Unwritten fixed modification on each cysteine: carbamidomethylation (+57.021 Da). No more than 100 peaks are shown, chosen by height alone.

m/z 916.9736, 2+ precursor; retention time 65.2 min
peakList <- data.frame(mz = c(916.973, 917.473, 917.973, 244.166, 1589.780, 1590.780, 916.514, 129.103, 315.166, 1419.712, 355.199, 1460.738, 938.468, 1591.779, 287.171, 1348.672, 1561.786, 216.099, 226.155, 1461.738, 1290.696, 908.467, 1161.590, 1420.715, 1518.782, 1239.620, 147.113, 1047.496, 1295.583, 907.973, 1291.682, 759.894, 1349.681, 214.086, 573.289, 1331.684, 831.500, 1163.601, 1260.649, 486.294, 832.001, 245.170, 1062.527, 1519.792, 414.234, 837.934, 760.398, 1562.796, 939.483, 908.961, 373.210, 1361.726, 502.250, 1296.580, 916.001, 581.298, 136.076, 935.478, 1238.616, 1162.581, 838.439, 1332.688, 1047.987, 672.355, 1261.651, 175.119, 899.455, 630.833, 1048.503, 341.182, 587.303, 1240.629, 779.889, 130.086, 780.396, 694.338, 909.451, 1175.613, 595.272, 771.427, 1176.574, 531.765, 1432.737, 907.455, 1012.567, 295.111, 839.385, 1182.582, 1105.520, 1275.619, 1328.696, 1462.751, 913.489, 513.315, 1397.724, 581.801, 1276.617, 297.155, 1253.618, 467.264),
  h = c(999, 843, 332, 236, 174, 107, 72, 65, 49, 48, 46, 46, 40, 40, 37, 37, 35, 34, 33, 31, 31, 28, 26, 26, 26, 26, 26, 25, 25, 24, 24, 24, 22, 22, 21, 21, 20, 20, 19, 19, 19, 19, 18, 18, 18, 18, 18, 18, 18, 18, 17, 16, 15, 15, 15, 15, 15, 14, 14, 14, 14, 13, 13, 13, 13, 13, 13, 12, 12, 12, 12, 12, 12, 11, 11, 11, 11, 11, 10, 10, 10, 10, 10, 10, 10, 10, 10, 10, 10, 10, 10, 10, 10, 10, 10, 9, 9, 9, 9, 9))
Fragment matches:
147.113,y1
244.166,y2
373.210,y3
502.250,y4
573.289,y5
672.355,y6
771.427,y7
913.489,y9
1012.567,y10
1163.601,y11
1348.672,y13
1419.712,y14
1518.782,y15
759.894,y15++
837.934,y17++
216.099,b3
315.166,b4
414.234,b5
1062.527,b12
1161.590,b13
1260.649,b14
1331.684,b15
1460.738,b16
1589.780,b17
129.103,y1-H2O
130.086,y1-NH3
226.155,y2-H2O
355.199,y3-H2O
297.155,b4-H2O
467.264,b6-H2O
287.171,a4
1432.737,a16
1561.786,a17
907.973,precursor-H2O++
916.973,precursor++
245.170,y2 M+1
760.398,y15++ M+1
838.439,y17++ M+1
908.467,precursor-H2O++ M+1
908.961,precursor-H2O++ M+2
917.473,precursor++ M+1
917.973,precursor++ M+2
1261.651,b14 M+1
1332.688,b15 M+1
1349.681,y13 M+1
1420.715,y14 M+1
1461.738,b16 M+1
1462.751,b16 M+2
1519.792,y15 M+1
1562.796,a17 M+1
1590.780,b17 M+1
1591.779,b17 M+2
ID: SAGVVAGQEVAAVVAEEPK plus a sodium ion in place of a proton (+21.982 Da), site not determined, probable
Protein match: Uncharacterized protein (A0A7M7IMA8) | Residues: 364-382 | Observed mass: 1831.933 Da

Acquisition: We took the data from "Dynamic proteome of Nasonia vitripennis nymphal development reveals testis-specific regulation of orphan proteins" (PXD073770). The sample was taken from Nasonia vitripennis. Proteins were cut into peptides with trypsin. The spectra were recorded on Q Exactive HF.